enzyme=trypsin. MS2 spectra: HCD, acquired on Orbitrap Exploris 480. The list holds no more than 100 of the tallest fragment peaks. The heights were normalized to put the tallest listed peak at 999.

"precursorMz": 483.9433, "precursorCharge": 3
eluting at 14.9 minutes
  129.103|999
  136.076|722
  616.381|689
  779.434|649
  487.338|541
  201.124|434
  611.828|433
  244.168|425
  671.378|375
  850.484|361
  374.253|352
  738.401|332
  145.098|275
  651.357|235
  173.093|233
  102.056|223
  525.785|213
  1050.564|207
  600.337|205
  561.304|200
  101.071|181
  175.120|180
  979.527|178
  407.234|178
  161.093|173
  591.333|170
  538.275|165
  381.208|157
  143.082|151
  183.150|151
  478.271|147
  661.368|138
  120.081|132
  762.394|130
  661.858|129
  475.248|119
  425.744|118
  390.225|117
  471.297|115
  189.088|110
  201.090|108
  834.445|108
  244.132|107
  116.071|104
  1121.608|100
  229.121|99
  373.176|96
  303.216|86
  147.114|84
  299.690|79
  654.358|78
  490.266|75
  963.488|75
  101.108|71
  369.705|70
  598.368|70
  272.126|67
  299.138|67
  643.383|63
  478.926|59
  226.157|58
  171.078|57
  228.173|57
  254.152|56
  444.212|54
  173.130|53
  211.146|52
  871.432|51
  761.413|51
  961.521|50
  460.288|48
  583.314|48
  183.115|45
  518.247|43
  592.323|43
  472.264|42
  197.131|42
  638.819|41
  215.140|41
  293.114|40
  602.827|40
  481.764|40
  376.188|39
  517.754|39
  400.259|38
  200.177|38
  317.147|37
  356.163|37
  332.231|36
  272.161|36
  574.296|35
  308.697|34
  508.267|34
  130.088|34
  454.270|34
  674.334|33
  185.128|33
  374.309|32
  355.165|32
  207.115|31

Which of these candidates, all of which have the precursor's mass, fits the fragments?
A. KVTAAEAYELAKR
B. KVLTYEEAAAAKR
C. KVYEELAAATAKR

A - KVTAAEAYELAKR.

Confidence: 0.99
Peak assignments: {"a1": 101.108, "immonium E": 102.056, "immonium Y": 136.076, "int. AA": 143.082, "int. TA-CO": 145.098, "int. TA": 173.093, "int. VT-CO": 173.130, "y1": 175.120, "int. VT-H2O": 183.115, "int. LA": 185.128, "a2": 200.177, "int. AE": 201.090, "int. VT": 201.124, "b2-NH3": 211.146, "b2": 228.173, "int. TAA": 244.132, "y4^2": 244.168, "int. VTA-H2O": 254.152, "int. AAE": 272.126, "int. VTA": 272.161, "int. YE": 293.114, "y5-H2O^2": 299.690, "y2": 303.216, "y5^2": 308.697, "int. TAAE": 373.176, "y3": 374.253, "y6^2": 390.225, "b4": 400.259, "y7^2": 425.744, "b5-NH3": 454.270, "b5": 471.297, "precursor-NH3^3": 478.271, "y4": 487.338, "y8^2": 490.266, "y9^2": 525.785, "y10^2": 561.304, "b6-NH3": 583.314, "y5-H2O": 598.368, "b6": 600.337, "y11-H2O^2": 602.827, "y11^2": 611.828, "y5": 616.381, "a7": 643.383, "b7-NH3": 654.358, "y12^2": 661.368, "b7": 671.378, "y6": 779.434, "b8": 834.445, "y7": 850.484, "y8-H2O": 961.521, "b9": 963.488, "y8": 979.527, "y9": 1050.564, "y10": 1121.608}
Looks chimeric with: STQIMYPK, 2+, precursor 484.25. Ions: y1 147.114, b2 189.088, b3 317.147, y3 407.234, y4 538.275, y5 651.357